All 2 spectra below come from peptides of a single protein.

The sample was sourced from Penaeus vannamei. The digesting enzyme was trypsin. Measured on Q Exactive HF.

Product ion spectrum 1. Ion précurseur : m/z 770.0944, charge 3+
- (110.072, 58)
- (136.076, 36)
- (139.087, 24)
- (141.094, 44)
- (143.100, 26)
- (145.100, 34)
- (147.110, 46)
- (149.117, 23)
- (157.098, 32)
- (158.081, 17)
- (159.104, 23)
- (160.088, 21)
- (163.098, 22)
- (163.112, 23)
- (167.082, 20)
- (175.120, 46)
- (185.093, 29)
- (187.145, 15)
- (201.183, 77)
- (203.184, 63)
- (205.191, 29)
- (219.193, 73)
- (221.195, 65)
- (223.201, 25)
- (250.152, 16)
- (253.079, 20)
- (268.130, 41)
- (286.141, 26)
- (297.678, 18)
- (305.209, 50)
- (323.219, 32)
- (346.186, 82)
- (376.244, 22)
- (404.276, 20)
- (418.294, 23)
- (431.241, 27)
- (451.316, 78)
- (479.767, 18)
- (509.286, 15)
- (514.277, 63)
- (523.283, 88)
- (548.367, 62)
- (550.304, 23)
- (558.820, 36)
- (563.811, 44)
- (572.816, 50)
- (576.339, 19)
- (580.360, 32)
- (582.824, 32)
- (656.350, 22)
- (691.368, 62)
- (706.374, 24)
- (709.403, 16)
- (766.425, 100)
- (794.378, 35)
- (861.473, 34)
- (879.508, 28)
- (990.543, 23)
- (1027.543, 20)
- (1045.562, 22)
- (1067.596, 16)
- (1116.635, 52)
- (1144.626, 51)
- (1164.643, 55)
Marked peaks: 451.316: y1 | 580.360: y2 | 709.403: y3 | 766.425: y4 | 879.508: y5 | 1067.596: y7 | 1164.643: y8 | 582.824: y8++ | 576.339: b2 | 691.368: b3 | 346.186: b3++ | 861.473: b5 | 431.241: b5++ | 479.767: b6++ | 1045.562: b7 | 523.283: b7++ | 1144.626: b8 | 572.816: b8++ | 1027.543: b7-H2O | 514.277: b7-H2O++ | 563.811: b8-H2O++ | 656.350: b10-NH3++ | 706.374: b11-H2O++ | 1116.635: a8 | 157.098: int(PS-CO) | 167.082: int(PS-H2O) | 185.093: int(PS) | 286.141: int(N(+0.98)GL)
Top hit: (+304.21)-RDN(+0.98)GLPSVPSTIGEEK(+304.21) (99%)

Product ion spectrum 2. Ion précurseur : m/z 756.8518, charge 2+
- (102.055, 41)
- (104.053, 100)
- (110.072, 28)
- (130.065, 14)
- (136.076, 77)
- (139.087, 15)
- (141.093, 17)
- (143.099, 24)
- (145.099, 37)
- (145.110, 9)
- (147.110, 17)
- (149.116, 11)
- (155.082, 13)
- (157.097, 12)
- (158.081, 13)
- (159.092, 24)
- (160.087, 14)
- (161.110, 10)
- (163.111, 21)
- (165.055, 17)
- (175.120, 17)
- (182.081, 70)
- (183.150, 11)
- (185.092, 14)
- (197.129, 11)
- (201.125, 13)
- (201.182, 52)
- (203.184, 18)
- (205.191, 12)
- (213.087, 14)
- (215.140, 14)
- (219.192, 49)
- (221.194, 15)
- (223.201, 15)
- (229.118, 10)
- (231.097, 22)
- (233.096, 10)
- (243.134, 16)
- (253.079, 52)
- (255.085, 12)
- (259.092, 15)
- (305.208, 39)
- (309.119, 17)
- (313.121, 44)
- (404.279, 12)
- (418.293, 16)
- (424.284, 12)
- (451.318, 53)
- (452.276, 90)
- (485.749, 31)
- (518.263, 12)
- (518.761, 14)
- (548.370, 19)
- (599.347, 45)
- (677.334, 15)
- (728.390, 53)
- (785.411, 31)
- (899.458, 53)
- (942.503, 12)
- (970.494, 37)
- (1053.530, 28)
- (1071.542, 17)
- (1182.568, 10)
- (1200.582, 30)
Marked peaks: 182.081: y1 | 313.121: y2 | 452.276: b1 | 599.347: b2 | 728.390: b3 | 785.411: b4 | 899.458: b5 | 970.494: b6 | 1071.542: b7 | 1200.582: b8 | 1053.530: b7-H2O | 1182.568: b8-H2O | 424.284: a1 | 942.503: a6 | 213.087: int(TE-H2O) | 231.097: int(TE) | 102.055: imm. E | 104.053: imm. M | 136.076: imm. Y
Top hit: (+304.21)-FFEGNATEMY (99%)

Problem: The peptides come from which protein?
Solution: hydroxyacylglutathione hydrolase (C7M84_012083, A0A423SZK6).

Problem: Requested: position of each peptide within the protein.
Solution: FFEGNATEMY (191-200), RDNGLPSVPSTIGEEK (251-266).

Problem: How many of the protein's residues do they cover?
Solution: 8%, that is 26 of 307 residues.